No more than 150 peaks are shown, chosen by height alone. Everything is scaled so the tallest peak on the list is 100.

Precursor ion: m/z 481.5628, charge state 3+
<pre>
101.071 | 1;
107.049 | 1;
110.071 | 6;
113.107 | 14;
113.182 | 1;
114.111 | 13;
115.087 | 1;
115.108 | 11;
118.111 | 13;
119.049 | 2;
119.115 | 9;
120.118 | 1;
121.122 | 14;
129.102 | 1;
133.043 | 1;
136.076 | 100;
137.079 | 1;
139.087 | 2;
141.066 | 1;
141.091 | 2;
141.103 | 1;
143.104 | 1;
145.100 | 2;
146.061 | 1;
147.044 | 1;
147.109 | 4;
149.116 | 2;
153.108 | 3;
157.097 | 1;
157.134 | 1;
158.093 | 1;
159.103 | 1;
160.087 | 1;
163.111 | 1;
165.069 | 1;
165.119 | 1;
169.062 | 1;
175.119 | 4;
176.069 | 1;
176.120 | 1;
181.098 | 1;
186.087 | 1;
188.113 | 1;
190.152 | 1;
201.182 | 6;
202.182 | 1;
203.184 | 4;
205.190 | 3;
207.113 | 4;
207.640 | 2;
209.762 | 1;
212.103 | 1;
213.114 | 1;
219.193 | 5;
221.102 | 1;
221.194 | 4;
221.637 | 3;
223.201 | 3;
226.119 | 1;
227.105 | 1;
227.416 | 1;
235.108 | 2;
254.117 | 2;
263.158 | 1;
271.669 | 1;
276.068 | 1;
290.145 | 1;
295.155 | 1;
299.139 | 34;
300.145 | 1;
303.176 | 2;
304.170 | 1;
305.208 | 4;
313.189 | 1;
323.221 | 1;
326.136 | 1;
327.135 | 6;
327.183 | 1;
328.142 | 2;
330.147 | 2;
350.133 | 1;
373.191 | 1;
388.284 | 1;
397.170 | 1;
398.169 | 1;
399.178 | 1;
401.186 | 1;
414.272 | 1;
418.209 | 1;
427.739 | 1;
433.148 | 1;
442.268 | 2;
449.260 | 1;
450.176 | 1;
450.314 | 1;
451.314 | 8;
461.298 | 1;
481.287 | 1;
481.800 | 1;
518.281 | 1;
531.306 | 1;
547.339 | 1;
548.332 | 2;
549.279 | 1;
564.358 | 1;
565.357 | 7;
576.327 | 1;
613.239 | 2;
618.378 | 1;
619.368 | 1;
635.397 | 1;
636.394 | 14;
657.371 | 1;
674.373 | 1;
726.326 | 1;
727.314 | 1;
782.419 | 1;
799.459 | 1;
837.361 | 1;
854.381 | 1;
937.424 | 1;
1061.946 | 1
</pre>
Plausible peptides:
1. [+304.2054]-HM[+15.9949]QLYC[+57.0215]DR (95%)
Formula: C53[13C]7H95N18[15N]O18S2
Monoisotopic mass: 1441.6749 Da
Error: -5.8 ppm
Bond coverage: 7 of 7
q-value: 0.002
Order taken from the database: none
Assigned peaks: imm(Q) = 101.071, imm(H) = 110.071, tag reporter = 113.107, tag reporter = 114.111, tag reporter = 115.108, tag reporter = 118.111, tag reporter = 119.115, tag reporter = 120.118, tag reporter = 121.122, imm(C(cam)) = 133.043, imm(Y) = 136.076, imm(Y)+i = 137.079, y1-NH3 = 158.093, y1 = 175.119, y1+i = 176.120, b1²⁺ = 221.637, y2 = 290.145, b2²⁺ = 295.155, a1 = 414.272, y3-NH3 = 433.148, b1 = 442.268, y3 = 450.176, y4 = 613.239, y5 = 726.326, y6-NH3 = 837.361, y6 = 854.381, y7-CH4SO = 937.424

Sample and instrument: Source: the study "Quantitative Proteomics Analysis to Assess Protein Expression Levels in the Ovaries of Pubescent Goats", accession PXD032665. Material from Capra hircus was analysed. Recorded for this sample: strain: Anhui white goat; material: ovary; itraq mix: prepubertal and pubertal ovaries. Proteins were cut into peptides with trypsin. The peptides were measured on Q Exactive HF.